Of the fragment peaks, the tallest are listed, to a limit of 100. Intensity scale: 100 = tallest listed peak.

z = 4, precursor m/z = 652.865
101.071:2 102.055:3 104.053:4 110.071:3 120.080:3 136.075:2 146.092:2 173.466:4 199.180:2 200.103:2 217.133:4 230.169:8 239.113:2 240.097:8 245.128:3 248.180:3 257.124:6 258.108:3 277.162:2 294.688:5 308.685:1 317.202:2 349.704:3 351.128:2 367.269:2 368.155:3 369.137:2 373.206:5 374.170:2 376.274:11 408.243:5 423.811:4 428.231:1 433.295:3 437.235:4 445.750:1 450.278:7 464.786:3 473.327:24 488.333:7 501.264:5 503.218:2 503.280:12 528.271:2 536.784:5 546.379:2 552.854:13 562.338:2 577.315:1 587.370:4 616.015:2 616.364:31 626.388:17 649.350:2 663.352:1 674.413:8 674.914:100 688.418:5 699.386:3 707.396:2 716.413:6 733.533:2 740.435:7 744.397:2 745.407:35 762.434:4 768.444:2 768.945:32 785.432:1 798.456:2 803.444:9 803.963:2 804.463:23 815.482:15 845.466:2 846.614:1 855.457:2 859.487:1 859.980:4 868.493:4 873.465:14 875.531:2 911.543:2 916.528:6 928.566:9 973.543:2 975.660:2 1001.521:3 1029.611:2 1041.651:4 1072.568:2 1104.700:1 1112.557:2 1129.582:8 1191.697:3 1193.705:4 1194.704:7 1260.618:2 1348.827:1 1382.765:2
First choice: [TMT6plex]-SWLEQQAGMPFEEIK[TMT6plex]K[TMT6plex] [99%]
Modified residues: a TMT 6/10/11-plex tag on the N-terminus, a TMT 6/10/11-plex tag on K15 and a TMT 6/10/11-plex tag on K16; Cleavages seen: 15 of 15; Protein: Nitronate monooxygenase domain-containing protein (CTHT_0074680, G0SI66); Species: Chaetomium thermophilum; Neutral mass: 2607.431 Da
Peak identities: 101.07 Imm-Q; 102.06 Imm-E; 104.05 Imm-M; 120.08 Imm-F; 200.10 internal-QA; 217.13 internal-PF-28; 230.17 intact tag; 240.10 internal-EQ-18; 245.13 internal-PF; 257.12 internal-QQ; 258.11 internal-EQ; 317.20 b1; 367.27 y2^2; 374.17 internal-PFE; 376.27 y1; 423.81 y3^2; 450.28 y7^3; 488.33 y4^2; 503.28 b2; 552.85 y5^2; 616.36 b3; 626.39 y6^2; 674.91 y7^2; 733.53 y2; 740.44 y8^2; 745.41 b4; 768.95 y9^2; 804.46 y10^2; 845.47 a5; 846.61 y3; 855.46 b5-18; 859.49 y11-18^2; 859.98 y11-17^2; 868.49 y11^2; 873.47 b5; 975.66 y4; 1001.52 b6; 1072.57 b7; 1104.70 y5; 1112.56 b8-17; 1129.58 b8; 1260.62 b9; 1348.83 y7

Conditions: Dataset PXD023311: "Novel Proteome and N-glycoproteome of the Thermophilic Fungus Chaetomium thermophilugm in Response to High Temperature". Origin (species): Thermochaetoides thermophila. The digest was prepared with trypsin. MS/MS on Q Exactive Plus, fragmentation by HCD.